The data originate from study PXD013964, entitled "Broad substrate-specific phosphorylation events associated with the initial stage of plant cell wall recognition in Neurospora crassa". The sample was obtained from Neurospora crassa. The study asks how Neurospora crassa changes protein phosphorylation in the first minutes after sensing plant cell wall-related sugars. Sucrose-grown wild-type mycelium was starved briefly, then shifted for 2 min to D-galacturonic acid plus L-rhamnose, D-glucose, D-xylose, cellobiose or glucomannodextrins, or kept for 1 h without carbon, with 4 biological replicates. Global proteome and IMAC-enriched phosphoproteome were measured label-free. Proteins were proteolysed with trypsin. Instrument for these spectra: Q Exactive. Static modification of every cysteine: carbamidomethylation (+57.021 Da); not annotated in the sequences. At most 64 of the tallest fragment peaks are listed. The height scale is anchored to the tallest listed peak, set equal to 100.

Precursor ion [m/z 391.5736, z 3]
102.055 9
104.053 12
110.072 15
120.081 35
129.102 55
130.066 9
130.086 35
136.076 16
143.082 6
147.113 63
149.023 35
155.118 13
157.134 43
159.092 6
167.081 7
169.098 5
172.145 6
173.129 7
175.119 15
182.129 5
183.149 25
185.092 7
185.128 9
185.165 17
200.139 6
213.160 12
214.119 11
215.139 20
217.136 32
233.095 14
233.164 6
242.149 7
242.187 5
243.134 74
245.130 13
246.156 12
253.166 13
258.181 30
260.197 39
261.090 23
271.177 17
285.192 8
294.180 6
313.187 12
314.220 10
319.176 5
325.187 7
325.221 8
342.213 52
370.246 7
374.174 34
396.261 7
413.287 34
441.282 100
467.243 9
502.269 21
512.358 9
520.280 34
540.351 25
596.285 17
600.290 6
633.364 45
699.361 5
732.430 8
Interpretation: KAAAVVLEMIK
Conf.: 99%
Modifications: none
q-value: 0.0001
Protein's organism: Neurospora crassa
Neutral mass: 1171.699 Da
Order taken from the database: K1-A2, E8-M9
Fragment annotation: 102.06: immonium E; 104.05: immonium M; 129.10: y(1)-H2O; 130.09: y(1)-NH3; 147.11: y(1); 172.15: a(2); 182.13: b(2)-H2O; 200.14: b(2); 214.12: internal-AAA; 242.15: internal-AAV; 242.19: y(2)-H2O; 253.17: b(3)-H2O; 260.20: y(2); 271.18: b(3); 313.19: internal-AAAV; 314.22: a(4); 325.19: b(4)-NH3; 342.21: b(4); 374.17: internal-LEM; 413.29: a(5); 441.28: b(5); 502.27: y(4)-H2O; 512.36: a(6); 520.28: y(4); 540.35: b(6); 633.36: y(5); 732.43: y(6)